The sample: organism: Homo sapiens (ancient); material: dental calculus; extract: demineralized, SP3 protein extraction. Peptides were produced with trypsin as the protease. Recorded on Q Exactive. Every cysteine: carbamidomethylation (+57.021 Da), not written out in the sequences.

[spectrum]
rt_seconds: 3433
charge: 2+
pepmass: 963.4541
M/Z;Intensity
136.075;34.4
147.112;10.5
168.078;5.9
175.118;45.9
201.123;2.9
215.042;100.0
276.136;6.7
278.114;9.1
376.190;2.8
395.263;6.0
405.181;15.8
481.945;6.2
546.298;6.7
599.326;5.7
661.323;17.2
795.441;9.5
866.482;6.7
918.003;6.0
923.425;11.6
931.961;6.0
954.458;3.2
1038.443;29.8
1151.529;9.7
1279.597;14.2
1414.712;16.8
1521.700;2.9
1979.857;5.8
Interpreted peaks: y1+ = 175.118; y4+ = 376.190; y6+ = 546.298; y7+ = 661.323; y9+ = 923.425; y10+ = 1038.443; y11+ = 1151.529; y12+ = 1279.597; y14+ = 1521.700; b2+ = 276.136; b3+ = 405.181; precursor-H2O++ = 954.458
Potential peptides:
  M(ox)KELEQIDFDDVAGSGR, probability 99%
Molecular formula: C80H128N22O31S; Monoisotopic mass: 1924.8837 Da; Precursor mass error: +5.2 ppm; Backbone bonds with an ion: 10 of 16; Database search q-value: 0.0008; Observed mass: 1924.894 Da; Residues the ladder does not order: M1-K2, L4-E5, F9-D10, V12-A13, G14-G16